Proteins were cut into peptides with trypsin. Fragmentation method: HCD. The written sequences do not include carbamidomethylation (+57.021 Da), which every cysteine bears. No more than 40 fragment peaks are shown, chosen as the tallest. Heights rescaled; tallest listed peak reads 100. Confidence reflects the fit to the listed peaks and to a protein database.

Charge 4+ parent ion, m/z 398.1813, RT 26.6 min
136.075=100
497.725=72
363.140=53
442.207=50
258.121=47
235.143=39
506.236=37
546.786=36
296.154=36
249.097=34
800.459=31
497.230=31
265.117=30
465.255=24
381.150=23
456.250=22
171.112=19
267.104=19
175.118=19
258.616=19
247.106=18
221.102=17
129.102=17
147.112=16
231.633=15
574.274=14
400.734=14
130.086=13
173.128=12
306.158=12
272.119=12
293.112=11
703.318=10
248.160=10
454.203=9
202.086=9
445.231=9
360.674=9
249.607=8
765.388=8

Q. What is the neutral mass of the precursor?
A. Take the m/z, subtract 1.00728, multiply what remains by 4, and you get 1588.696 Da.

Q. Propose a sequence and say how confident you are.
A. EHNPTQYEERMR (0.99)

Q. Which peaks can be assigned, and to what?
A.
175.118,y1
306.158,y2
231.633,y3++
296.154,y4++
360.674,y5++
442.207,y6++
506.236,y7++
381.150,b3
445.231,y3-NH3
574.274,y4-NH3
703.318,y5-NH3
497.230,y7-H2O++
497.725,y7-NH3++
249.097,b2-H2O
363.140,b3-H2O
265.117,internal YE-CO
293.112,internal YE
136.075,imm(Y)

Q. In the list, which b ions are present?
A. b3.

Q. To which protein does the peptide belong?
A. Integrin-linked kinase-associated serine/threonine phosphatase 2C (ILKAP, Q9H0C8), residues 259 to 270.